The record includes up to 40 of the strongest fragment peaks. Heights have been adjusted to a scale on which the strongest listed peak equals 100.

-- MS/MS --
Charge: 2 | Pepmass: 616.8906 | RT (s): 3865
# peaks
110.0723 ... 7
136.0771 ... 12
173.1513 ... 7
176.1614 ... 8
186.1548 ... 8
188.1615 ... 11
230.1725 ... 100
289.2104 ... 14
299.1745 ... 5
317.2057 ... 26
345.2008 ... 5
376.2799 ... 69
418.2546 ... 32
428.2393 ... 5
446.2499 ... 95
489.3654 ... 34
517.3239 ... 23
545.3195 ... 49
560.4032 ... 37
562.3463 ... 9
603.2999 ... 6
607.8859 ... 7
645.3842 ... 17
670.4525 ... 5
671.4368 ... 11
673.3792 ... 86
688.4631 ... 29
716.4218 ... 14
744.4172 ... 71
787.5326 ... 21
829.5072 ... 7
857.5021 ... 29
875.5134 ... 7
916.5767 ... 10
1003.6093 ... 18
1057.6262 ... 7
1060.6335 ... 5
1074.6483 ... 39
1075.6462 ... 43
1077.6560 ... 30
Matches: {"(+229.16)-SEVQAIK(+229.16)": 0.99}
Modified residues: a TMT 6/10/11-plex tag on the N-terminus and a TMT 6/10/11-plex tag on K7
Chemical formula: C49[13C]8H99N11[15N]2O16
Mass error: +10.1 ppm
Protein's organism: Desulfitobacterium hafniense
Neutral mass: 1231.767 Da
Peak labels:
- y(1)+ +K(+229.16), 376.2799
- y(2)+ +I, 489.3654
- y(3)+ +A, 560.4032
- y(4)+ +Q, 688.4631
- y(5)+ +V, 787.5326
- y(6)+ +E, 916.5767
- b(1)+ +(+229.16)-S, 317.2057
- b(2)+ +E, 446.2499
- b(3)+ +V, 545.3195
- b(4)+ +Q, 673.3792
- b(5)+ +A, 744.4172
- b(6)+ +I, 857.5021
- y(4)-H2O+, 670.4525
- y(4)-NH3+, 671.4368
- b(2)-H2O+, 428.2393
- a(1)+, 289.2104
- a(2)+, 418.2546
- a(3)+, 517.3239
- a(4)+, 645.3842
- a(5)+, 716.4218
- a(6)+, 829.5072
- precursor-H2O++, 607.8859
- internal VQA, 299.1745
- intact tag, 230.1725

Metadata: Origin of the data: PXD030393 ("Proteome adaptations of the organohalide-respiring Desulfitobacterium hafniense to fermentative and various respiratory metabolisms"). The biological source of the sample is Desulfitobacterium hafniense DCB-2. Experimental condition: strain: DCB-2; material: cells; extract: OFF-Gel peptide fraction; fraction: 07. Enzyme: trypsin. The peptide ions were fragmented by HCD; the mass spectrometer was Orbitrap Fusion Lumos.